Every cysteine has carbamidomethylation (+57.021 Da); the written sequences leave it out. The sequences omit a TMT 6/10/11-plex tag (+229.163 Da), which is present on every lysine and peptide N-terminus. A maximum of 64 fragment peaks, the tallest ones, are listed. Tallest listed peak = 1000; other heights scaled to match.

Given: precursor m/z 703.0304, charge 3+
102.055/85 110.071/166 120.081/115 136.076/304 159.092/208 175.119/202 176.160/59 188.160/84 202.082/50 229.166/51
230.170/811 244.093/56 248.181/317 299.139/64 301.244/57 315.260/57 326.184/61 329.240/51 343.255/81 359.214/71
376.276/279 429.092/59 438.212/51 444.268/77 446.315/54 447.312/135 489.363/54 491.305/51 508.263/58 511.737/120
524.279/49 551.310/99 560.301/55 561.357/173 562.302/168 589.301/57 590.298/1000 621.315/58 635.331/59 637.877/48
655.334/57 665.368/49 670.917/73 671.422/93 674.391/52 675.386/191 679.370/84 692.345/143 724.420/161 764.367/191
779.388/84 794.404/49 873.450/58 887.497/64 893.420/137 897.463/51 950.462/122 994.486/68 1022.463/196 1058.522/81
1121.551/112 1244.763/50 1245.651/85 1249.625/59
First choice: EDFASNEVVYYNAK
Estimated confidence: 0.99
Mods: only the fixed ones
Chemical formula: C90[13C]8H145N19[15N]2O30
Matched intensity: 35%
Bonds covered: 10 of 13
Protein match: Voltage-dependent calcium channel subunit alpha-2/delta-1 (Cacna2d1, P54290)
Taxon: Rattus norvegicus
Residues whose order the peaks leave open: D2-F3, V8-Y10
Marked peaks:
230.170 → intact tag
136.076 → imm. Y
376.276 → y1
1022.463 → b7
561.357 → y3
724.420 → y4
692.345 → b4
893.420 → b6
447.312 → y2
120.081 → imm. F
102.055 → imm. E
779.388 → b5
359.214 → b1
621.315 → b3

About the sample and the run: The origin of the sample is Rattus norvegicus. Experimental condition: strain: INS-1E; material: cell lysate; medium: Krebs-Ringer bicarbonate HEPES buffer; multiplexed conditions: high glucose 16.7 mM and low glucose 2.5 mM at 5, 30 and 60 min. Cleaved with trypsin. Mass spectrometer: LTQ Orbitrap Elite.